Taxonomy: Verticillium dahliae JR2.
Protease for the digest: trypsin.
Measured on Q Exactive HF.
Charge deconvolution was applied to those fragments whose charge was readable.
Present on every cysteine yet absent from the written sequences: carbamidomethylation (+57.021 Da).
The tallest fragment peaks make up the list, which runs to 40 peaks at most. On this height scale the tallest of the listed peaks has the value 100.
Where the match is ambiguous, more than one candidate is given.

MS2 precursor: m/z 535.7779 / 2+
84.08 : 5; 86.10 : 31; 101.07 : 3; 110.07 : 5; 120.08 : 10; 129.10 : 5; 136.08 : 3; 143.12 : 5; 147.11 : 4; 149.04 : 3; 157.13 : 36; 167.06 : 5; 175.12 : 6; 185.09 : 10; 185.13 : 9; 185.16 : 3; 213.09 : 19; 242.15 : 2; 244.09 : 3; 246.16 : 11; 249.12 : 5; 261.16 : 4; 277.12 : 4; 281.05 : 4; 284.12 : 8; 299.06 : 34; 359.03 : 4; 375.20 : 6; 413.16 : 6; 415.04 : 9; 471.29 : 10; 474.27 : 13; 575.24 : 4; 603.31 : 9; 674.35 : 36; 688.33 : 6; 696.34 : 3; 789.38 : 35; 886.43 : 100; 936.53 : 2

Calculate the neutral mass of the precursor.
By the relation M = (m/z − 1.00728) × 2, M is 1069.541 Da.

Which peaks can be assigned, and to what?
886.43 y(8), 157.13 a(2), 674.35 y(6), 789.38 y(7), 86.10 Imm-L/I, 213.09 PD internal, 474.27 y(4), 246.16 y(2), 185.09 PD-CO internal, 603.31 y(5), 185.13 b(2), 284.12 PDA internal, 175.12 y(1), 375.20 y(3), 413.16 PDAE internal

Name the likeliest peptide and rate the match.
* ALPDAEVEAR	near certain, 99%

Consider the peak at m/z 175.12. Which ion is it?
Ion: y(1). m/z: 175.12. Corresponds to the last residue (R), charge 1+.

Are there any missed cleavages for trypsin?
Count: 0.